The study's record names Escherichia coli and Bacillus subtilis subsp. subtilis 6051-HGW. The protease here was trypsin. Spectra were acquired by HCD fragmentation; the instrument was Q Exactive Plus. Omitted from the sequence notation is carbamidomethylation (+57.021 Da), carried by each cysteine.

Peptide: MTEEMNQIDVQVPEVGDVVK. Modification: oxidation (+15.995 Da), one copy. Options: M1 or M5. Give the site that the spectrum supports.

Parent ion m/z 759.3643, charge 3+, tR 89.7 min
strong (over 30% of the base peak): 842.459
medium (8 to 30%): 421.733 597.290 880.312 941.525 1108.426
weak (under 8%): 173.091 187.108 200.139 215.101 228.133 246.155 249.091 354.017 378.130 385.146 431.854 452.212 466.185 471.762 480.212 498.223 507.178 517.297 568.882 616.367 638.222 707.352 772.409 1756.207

Modification site M1, peptide M[Oxidation]TEEMNQIDVQVPEVGDVVK. There is a fit between b2 at 249.091, b3 at 378.130 and b4 at 507.178 and M1, and none between b2 at 249.091, b3 at 378.130 and b4 at 507.178 and M5.

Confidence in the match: 0.98
Fragment assignments: [(187.108, "internal-DV-CO"), (200.139, "internal-VQ-CO"), (215.101, "internal-DV"), (228.133, "internal-VQ"), (249.091, "b2"), (378.130, "b3"), (421.733, "y8^2"), (507.178, "b4"), (517.297, "y5"), (597.290, "internal-PEVGDV"), (616.367, "y6"), (638.222, "b5"), (842.459, "y8"), (880.312, "b7"), (941.525, "y9"), (1108.426, "b9")]